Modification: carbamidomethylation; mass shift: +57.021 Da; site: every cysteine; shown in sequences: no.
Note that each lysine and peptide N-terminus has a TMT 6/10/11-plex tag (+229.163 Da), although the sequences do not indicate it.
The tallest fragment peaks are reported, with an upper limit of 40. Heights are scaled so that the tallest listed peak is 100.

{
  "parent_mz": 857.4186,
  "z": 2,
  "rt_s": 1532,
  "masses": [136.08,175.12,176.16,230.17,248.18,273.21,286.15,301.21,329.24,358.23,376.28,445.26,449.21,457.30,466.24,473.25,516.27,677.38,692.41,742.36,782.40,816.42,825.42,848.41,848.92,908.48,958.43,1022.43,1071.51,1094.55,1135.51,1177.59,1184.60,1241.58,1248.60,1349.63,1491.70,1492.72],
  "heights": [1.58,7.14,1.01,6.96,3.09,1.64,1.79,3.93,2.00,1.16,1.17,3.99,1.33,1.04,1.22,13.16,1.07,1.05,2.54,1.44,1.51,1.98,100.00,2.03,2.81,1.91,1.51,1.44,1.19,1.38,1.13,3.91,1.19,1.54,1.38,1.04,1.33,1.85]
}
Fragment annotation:
175.12 y1 +R
466.24 y3 +YQ
692.41 y5 +LL
908.48 y7 +SE
1094.55 y9 +GE
1241.58 y10 +M[+15.9949]
301.21 b1 +A
358.23 b2 +G
473.25 b3 +D
1022.43 b8
1135.51 b9 +L
1248.60 b10 +L
286.15 y2-NH3
449.21 y3-NH3
1177.59 y10-CH4SO
1349.63 y12-CH4SO
742.36 b6-CH4SO
958.43 b8-CH4SO
1071.51 b9-CH4SO
1184.60 b10-CH4SO
273.21 a1
445.26 a3
825.42 p-CH4SO++
848.41 p-H2O++
136.08 imm(Y)
230.17 cleaved tag
848.92 p-H2O++ isotope
Top hit: AGDM[+15.9949]GESELLYQR (confidence 99%)
PTMs: oxidation on M4
Matched intensity: 91%
Protein: Leucine-binding protein domain-containing protein (DQK91_20595, A0A6P1ZBK3)
Residues: 57-69
Protein's organism: Oceanidesulfovibrio marinus
Residues whose order the peaks leave open: G5-E6, S7-E8, Y11-Q12

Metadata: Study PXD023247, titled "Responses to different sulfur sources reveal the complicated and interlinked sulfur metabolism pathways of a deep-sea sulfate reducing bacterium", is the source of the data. Origin (species): Oceanidesulfovibrio marinus. Sample conditions: run type: fraction series; strain: CS1; material: cells. For digestion, trypsin was used. Mass spectrometer: Q Exactive Plus. Fragmentation method: HCD.